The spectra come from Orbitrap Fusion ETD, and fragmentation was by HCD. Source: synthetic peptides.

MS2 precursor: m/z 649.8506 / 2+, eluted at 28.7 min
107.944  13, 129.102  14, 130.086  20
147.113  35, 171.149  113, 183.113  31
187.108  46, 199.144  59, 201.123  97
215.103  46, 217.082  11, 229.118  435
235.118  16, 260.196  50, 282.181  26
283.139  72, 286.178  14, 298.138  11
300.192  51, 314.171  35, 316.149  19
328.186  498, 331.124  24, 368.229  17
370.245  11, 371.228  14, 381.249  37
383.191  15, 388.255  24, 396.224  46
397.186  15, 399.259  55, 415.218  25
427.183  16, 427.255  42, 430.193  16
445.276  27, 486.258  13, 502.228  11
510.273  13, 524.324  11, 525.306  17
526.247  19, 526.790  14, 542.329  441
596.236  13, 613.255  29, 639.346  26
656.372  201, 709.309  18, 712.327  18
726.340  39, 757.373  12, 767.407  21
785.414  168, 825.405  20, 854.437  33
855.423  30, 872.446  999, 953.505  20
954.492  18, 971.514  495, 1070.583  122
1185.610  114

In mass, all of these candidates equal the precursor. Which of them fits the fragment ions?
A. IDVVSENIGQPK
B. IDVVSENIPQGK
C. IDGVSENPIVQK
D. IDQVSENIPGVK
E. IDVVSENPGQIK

Result: E, IDVVSENPGQIK. How many b and y ions match? 13 for A, 13 for B, 4 for C, 4 for D and 16 for E.

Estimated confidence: 99%
Peaks accounted for: 129.102: y1-H2O; 130.086: y1-NH3; 147.113: y1; 171.149: int VV-CO; 187.108: int VS; 199.144: int VV; 201.123: a2; 215.103: int DV; 217.082: int SE; 229.118: b2; 260.196: y2; 283.139: int PGQ; 286.178: int VVS; 298.138: int VSE-H2O; 300.192: a3; 314.171: int DVV; 316.149: int VSE; 328.186: b3; 331.124: int SEN; 370.245: y3-H2O; 371.228: y3-NH3; 388.255: y3; 396.224: int PGQI; 397.186: int NPGQ; 399.259: a4; 415.218: int VVSE; 427.255: b4; 430.193: int VSEN; 445.276: y4; 486.258: y9++; 525.306: y5-NH3; 526.790: y10-H2O++; 542.329: y5; 639.346: y6-NH3; 656.372: y6; 757.373: b7; 767.407: y7-H2O; 785.414: y7; 855.423: y8-NH3; 872.446: y8; 953.505: y9-H2O; 954.492: y9-NH3; 971.514: y9; 1070.583: y10; 1185.610: y11